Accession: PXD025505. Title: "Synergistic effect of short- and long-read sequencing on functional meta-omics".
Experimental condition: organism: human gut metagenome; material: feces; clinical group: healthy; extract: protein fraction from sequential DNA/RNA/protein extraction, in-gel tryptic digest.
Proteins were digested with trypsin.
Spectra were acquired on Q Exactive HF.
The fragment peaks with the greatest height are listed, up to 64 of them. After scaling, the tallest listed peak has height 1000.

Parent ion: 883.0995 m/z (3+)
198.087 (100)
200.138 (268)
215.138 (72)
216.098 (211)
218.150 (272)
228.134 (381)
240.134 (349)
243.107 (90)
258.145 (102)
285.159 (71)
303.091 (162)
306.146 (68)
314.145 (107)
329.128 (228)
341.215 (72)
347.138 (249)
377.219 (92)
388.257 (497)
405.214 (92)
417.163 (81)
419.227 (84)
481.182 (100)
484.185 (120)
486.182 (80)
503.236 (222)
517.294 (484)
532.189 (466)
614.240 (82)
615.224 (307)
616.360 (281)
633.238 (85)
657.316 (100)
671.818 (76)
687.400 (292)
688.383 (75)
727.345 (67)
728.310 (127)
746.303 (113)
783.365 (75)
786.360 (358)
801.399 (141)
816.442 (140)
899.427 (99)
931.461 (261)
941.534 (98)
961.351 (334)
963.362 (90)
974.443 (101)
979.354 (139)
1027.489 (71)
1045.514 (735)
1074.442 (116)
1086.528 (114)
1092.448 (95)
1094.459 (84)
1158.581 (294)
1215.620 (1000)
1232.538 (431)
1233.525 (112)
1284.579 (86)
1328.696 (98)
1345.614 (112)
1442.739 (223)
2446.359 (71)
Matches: {"QSMPGMMDTILNLGLNDEAVEGLAK": "secure, 99%"}
Modifications: none
Calculated mass: 2646.2703 Da
Mass error: +2.4 ppm
Intensity explained: 66%
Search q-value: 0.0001
Residues the ladder does not order: Q1-S2, P4-T9, G22-L23, A24-K25
Peak annotations:
218.150  y(2)
388.257  y(4)
517.294  y(5)
616.360  y(6)
687.400  y(7)
816.442  y(8)
931.461  y(9)
1045.514  y(10)
1158.581  y(11)
1215.620  y(12)
1328.696  y(13)
1442.739  y(14)
216.098  b(2)
347.138  b(3)
979.354  b(9)
1092.448  b(10)
200.138  y(2)-H2O
1027.489  y(10)-H2O
198.087  b(2)-H2O
329.128  b(3)-H2O
484.185  b(5)-NH3
614.240  b(6)-H2O
615.224  b(6)-NH3
961.351  b(9)-H2O
1074.442  b(10)-H2O
215.138  int(TI)
228.134  int(LN)
341.215  int(ILN)
417.163  int(MPGM)
532.189  int(PGMMD)
633.238  int(PGMMDT)